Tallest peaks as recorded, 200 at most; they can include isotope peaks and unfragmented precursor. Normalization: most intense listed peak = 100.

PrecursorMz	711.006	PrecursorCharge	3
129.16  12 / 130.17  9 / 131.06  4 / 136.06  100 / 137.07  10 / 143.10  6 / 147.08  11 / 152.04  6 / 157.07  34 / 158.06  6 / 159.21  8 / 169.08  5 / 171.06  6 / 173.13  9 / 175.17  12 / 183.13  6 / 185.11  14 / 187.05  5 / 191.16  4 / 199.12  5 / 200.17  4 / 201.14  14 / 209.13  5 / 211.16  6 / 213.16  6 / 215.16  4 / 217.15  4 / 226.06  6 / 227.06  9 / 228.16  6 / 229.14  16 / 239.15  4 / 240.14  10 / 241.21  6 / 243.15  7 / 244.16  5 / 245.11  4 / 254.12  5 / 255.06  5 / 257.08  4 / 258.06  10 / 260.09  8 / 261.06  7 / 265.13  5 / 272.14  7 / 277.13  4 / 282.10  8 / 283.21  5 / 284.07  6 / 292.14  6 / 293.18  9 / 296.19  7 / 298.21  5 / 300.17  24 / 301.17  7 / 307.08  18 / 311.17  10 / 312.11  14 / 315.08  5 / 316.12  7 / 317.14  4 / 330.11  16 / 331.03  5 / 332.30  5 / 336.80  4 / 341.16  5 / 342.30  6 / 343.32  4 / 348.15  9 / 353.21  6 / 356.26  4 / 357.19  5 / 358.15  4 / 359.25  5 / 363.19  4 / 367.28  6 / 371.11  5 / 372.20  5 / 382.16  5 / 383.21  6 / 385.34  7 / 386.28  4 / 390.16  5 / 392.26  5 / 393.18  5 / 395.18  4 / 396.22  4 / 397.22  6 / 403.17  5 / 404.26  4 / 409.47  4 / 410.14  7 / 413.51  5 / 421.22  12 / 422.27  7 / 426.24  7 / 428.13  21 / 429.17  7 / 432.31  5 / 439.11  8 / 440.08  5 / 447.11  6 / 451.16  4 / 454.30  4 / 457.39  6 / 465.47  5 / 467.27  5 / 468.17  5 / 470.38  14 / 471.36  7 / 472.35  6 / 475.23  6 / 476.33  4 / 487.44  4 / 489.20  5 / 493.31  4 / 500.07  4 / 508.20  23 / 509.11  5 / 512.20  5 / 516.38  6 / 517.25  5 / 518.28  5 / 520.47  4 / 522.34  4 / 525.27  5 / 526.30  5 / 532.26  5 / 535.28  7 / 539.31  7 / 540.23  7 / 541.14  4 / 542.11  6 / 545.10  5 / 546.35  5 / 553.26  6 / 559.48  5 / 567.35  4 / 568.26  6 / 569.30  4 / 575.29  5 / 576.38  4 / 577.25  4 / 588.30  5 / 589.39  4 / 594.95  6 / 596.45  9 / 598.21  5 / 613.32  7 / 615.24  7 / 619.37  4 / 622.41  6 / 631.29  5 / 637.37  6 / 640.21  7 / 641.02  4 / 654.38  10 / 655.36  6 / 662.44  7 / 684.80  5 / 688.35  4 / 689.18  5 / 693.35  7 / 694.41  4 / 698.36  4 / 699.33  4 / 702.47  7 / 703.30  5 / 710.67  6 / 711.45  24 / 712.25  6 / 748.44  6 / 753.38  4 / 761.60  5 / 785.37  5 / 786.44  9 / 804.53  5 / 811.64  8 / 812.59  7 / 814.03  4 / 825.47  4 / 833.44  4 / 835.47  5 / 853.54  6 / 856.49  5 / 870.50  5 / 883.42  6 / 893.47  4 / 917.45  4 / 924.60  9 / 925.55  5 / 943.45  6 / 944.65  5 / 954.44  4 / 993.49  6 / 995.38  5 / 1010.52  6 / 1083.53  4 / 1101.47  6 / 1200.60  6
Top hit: AIDIYEQVGTSAMDS[+79.9663]PLLK
Conf.: 99%
Molecular formula: C90H148N21O34PS
Intensity explained: 19%
Order taken from the database: A1-I2, I4-Q7, V8-S11, M13-D14, P16-L17
Assigned peaks: y1-H2O 129.16; Y immonium 136.06; y1 147.08; a2 157.07; b2 185.11; y2 260.09; b3 300.17; y4 470.38; y5-H3PO4 539.31; y5 637.37; y6-H3PO4 654.38; y7-H3PO4 785.37; b7 833.44; y8-H3PO4 856.49; y7 883.42; y8 954.44

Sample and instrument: Material from Mus musculus was analysed. The mass spectrometer was Orbitrap Fusion Lumos. Fragment m/z values are accurate only to about 0.5.